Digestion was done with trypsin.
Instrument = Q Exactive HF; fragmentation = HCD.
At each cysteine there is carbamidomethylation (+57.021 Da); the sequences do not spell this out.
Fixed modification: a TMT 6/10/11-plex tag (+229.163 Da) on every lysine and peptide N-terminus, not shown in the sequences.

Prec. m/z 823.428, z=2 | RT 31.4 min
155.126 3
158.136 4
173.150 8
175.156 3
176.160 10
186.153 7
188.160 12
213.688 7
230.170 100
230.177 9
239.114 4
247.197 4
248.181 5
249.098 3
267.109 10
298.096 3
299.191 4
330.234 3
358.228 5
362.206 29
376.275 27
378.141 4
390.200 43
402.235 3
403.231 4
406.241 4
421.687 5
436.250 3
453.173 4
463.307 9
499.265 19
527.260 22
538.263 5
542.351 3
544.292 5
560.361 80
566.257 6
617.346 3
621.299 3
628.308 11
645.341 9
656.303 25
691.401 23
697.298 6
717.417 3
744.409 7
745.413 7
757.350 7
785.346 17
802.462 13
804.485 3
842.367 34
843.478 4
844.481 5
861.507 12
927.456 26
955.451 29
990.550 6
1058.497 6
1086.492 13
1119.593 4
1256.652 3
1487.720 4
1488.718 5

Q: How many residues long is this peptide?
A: 10 residues.

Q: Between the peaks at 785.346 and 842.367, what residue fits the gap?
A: Gap: 57.021 | Match: glycine (G) | Residue mass: 57.021

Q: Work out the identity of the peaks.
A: 376.275 (y1); 463.307 (y2); 560.361 (y3); 691.401 (y4); 804.485 (y5); 861.507 (y6); 990.550 (y7); 1119.593 (y8); 1256.652 (y9); 390.200 (b1); 527.260 (b2); 656.303 (b3); 785.346 (b4); 842.367 (b5); 421.687 (b5²⁺); 955.451 (b6); 1086.492 (b7); 542.351 (y3-H2O); 844.481 (y6-NH3); 362.206 (a1); 499.265 (a2); 628.308 (a3); 757.350 (a4); 927.456 (a6); 1058.497 (a7); 239.114 (int(HE-CO)); 249.098 (int(HE-H2O)); 267.109 (int(HE)); 453.173 (int(HEEG)); 230.170 (cleaved tag)

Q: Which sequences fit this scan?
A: CHEEGLMPSK [firm, 99%]

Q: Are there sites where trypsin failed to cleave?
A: It has none.

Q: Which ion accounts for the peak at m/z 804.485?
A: m/z 804.485 is assigned as y5, that is, the last 5 residues (LMPSK), charge 1+.